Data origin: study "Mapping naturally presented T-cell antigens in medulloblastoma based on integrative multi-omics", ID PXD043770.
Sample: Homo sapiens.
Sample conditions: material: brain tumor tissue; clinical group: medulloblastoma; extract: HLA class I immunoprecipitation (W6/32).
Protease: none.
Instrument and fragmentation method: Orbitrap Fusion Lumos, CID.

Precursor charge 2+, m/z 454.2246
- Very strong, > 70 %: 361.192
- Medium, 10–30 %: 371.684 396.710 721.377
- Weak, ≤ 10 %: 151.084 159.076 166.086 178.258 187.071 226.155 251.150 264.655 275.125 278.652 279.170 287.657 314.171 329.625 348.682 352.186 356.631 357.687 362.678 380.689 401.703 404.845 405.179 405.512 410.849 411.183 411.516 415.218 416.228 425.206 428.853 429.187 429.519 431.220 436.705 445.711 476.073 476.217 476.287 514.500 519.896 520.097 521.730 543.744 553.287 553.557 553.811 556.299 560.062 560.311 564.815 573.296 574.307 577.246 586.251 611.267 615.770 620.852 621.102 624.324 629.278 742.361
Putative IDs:
* DAPAHHLF, 0.99
Chemical formula: C42H58N12O11
Intensity explained: 64%
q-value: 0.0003
Stretches of unproven order: none
Fragment matches: {"159.076": "a2", "166.086": "y1", "187.071": "b2", "251.150": "internal HL", "275.125": "internal HH", "279.170": "y2", "361.192": "y6 2+", "362.678": "b7-H2O 2+", "371.684": "b7 2+", "396.710": "y7 2+", "416.228": "y3", "445.711": "precursor-NH3 2+", "553.287": "y4", "556.299": "internal PAHHL", "611.267": "b6-H2O", "624.324": "y5", "629.278": "b6", "721.377": "y6", "742.361": "b7"}